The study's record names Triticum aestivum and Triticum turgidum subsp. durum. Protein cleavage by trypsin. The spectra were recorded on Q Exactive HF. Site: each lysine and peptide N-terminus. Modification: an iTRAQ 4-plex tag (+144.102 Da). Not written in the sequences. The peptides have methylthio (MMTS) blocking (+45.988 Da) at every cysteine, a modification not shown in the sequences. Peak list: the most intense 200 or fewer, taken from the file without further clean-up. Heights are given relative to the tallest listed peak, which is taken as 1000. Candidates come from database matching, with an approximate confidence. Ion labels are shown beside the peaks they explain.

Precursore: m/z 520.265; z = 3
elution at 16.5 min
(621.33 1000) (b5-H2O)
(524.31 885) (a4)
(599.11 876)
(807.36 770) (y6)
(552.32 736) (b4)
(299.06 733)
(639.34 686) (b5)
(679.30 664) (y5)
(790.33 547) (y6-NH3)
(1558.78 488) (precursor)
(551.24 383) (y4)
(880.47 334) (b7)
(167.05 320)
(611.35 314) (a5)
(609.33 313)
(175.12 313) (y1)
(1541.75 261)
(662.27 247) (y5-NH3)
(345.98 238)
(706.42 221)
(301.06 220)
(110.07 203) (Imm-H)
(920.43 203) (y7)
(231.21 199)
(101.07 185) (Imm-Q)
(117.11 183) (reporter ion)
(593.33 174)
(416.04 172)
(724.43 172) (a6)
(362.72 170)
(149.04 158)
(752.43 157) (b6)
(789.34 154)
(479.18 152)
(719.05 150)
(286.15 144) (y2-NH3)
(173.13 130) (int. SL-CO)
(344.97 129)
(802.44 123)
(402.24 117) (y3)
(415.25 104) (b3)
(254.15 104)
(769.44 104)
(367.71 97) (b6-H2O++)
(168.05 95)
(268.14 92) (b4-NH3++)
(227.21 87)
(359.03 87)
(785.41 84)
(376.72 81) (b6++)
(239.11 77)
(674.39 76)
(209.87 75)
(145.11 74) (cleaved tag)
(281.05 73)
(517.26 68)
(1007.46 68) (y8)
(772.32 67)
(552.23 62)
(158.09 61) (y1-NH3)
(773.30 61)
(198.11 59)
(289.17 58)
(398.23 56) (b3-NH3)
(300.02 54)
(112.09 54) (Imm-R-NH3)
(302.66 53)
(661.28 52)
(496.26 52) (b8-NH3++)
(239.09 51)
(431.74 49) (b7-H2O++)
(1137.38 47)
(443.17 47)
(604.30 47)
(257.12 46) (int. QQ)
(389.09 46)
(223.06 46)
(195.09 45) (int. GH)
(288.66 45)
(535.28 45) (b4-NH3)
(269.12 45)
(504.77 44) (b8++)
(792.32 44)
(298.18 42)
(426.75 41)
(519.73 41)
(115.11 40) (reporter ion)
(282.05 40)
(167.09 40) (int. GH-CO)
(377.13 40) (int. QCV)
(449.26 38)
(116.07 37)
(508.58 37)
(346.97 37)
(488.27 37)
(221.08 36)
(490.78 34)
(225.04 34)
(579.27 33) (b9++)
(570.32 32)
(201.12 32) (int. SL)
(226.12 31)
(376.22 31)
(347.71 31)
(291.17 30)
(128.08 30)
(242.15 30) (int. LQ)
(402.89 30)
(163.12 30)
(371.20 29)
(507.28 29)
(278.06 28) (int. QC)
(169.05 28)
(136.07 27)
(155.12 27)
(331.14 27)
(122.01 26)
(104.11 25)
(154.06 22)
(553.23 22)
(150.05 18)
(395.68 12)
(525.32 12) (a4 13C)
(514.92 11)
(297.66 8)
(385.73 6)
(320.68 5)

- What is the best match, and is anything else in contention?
  RGGHSLQQCVQR
Reliability: very strong

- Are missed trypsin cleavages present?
  1, located after R1.

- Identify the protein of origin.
  Cupin type-1 domain-containing protein (TRITD_4Bv1G004760, A0A9R0W6U3, Triticum turgidum), residues 34 to 45 (shared; other genes: 4).

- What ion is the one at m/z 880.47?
  m/z: 880.47 | Ion: b7 | Description: the first 7 residues (RGGHSLQ), charge 1+